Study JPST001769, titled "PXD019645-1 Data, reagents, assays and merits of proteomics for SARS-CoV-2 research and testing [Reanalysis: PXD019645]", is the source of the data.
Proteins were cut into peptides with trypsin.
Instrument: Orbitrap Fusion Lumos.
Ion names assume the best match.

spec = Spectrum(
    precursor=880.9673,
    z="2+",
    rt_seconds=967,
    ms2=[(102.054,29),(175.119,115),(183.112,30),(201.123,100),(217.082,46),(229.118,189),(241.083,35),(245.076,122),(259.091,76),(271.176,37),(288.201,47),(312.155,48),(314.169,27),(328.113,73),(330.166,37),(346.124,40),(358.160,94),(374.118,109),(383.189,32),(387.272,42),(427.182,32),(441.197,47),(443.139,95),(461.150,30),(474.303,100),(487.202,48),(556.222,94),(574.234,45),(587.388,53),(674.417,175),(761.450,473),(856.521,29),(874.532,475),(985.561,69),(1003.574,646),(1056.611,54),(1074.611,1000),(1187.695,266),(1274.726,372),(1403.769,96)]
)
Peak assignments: 175.12 y1 +R, 288.20 y2 +L, 387.27 y3 +V, 474.30 y4 +S, 587.39 y5 +L, 674.42 y6 +S, 761.45 y7 +S, 874.53 y8 +L, 1003.57 y9 +E, 1074.61 y10 +A, 1187.70 y11 +L, 1274.73 y12 +S, 1403.77 y13 +E, 229.12 b2 +LD, 358.16 b3 +E, 487.20 b4 +E, 574.23 b5 +S, 271.18 y2-NH3, 856.52 y8-H2O, 985.56 y9-H2O, 1056.61 y10-H2O, 556.22 b5-H2O, 201.12 a2, 330.17 a3, 217.08 int ES, 241.08 int EE-H2O, 245.08 int DE, 259.09 int EE, 314.17 int LAE, 328.11 int EES-H2O, 346.12 int EES, 374.12 int DEE, 461.15 int DEES, 102.05 immonium E
Best candidate: LDEESLAELSSLSVLR
Est. probability: 0.99
Molecular formula: C75H129N19O29
Calculated monoisotopic mass: 1759.9204 Da
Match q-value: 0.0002
Observed mass: 1759.920 Da
Order taken from the database: L1-D2